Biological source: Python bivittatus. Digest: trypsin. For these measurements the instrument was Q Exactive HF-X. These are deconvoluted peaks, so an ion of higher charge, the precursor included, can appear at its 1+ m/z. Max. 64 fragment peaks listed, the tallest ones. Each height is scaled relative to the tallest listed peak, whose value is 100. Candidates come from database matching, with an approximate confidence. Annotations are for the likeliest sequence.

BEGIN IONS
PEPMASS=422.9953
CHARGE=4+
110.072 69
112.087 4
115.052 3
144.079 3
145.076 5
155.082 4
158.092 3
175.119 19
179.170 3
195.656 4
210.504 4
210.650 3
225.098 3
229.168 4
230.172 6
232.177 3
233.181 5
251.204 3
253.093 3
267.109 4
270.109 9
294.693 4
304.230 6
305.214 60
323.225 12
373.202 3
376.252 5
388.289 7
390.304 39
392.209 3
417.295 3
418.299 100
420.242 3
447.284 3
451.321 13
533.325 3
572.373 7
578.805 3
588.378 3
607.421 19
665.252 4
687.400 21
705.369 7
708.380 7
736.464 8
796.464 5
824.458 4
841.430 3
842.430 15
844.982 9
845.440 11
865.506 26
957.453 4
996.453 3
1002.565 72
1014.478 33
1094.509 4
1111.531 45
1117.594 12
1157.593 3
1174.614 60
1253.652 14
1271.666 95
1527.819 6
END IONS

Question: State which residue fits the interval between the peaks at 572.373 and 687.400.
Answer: Measured gap 115.027 versus residue mass 115.027: a match to aspartate (D).

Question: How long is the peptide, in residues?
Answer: The peptide has 9 residues.

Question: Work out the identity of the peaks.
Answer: 175.119 -> y1, 607.421 -> y2, 736.464 -> y3, 865.506 -> y4, 1002.565 -> y5, 1117.594 -> y6, 373.202 -> y6+++, 1174.614 -> y7, 392.209 -> y7+++, 1271.666 -> y8, 418.299 -> b1, 572.373 -> b3, 687.400 -> b4, 824.458 -> b5, 158.092 -> y1-NH3, 1157.593 -> y7-NH3, 578.805 -> y7-H2O++, 1253.652 -> y8-H2O, 390.304 -> a1, 796.464 -> a5, 844.982 -> p++, 155.082 -> PG internal, 225.098 -> DH-CO internal, 253.093 -> DH internal, 267.109 -> HE internal, 270.109 -> PGD internal, 665.252 -> PGDHEE internal, 110.072 -> Imm-H, 112.087 -> Imm-R-NH3, 305.214 -> intact tag

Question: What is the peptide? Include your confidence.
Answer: (tmtpro)-LPGDHEEK(tmtpro)R
Confidence in the match: 99%

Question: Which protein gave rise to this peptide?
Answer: Nucleotide exchange factor SIL1 (SIL1, A0A9F5IFY2), residues 129 to 137.

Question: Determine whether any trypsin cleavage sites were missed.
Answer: The number of missed sites is 1: after K8.

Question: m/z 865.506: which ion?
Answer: At m/z 865.506 the ion is y4, which denotes the last 4 residues (EEKR), charge 1+.

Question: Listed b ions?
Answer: b1, b3, b4 and b5.